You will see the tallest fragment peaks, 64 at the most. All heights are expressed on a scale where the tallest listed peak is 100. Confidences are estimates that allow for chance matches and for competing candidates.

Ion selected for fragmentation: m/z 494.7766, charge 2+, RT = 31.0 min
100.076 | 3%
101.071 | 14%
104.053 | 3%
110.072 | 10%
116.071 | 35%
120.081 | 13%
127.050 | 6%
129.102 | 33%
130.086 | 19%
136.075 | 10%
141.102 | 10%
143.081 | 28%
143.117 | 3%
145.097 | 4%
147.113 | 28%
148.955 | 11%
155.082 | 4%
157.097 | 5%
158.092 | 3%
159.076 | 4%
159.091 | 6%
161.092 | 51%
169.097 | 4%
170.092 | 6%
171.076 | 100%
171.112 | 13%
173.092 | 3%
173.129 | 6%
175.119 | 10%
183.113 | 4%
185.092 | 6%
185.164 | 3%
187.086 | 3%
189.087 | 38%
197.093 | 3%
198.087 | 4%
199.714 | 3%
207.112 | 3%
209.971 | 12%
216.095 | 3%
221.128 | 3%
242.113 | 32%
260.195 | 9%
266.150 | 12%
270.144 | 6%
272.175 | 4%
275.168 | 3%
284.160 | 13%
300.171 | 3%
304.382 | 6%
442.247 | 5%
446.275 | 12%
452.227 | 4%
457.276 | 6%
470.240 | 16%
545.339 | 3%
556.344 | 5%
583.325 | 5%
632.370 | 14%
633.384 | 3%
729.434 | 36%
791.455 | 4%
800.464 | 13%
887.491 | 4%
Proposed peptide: TSAPSVWIK, near certain, 99%
Modifications: none; Calculated monoisotopic mass: 987.5389 Da; Mass error: -0.3 ppm; From protein: Glutaredoxin domain-containing protein (PCOR1329_LOCUS29647, A0ABN9SHX6); Residues: 86-94; Neutral mass: 987.539 Da; Order not fixed by the main ion series: none
Peaks accounted for: 171.076 b2-H2O; 161.092 a2; 189.087 b2; 729.434 y6; 129.102 y1-H2O; 242.113 b3-H2O; 147.113 y1; 130.086 y1-NH3; 470.240 internal-PSVW; 632.370 y5; 800.464 y7; 284.160 internal-PSV; 446.275 y3; 266.150 internal-PSV-H2O; 141.102 internal-AP-CO; 260.195 y2; 159.091 imm W; 185.092 internal-PS; 583.325 internal-PSVWI; 157.097 internal-PS-CO; 159.076 internal-SA; 887.491 y8; 272.175 internal-WI-CO; 169.097 internal-AP; 300.171 internal-WI; 545.339 y4

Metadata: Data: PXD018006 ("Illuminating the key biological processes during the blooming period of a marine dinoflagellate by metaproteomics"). Organism of origin: Prorocentrum donghaiense. Metaproteomic comparison of field-collected cells of the bloom-forming marine dinoflagellate Prorocentrum donghaiense at non-bloom, mid-bloom and late-bloom stages, asking how high biomass growth is sustained under low CO2 and inorganic nutrients. The deposited runs appear to be high-pH fractions of peptide samples. The protease used was trypsin. The peptide ions were fragmented by HCD; the mass spectrometer was Q Exactive HF.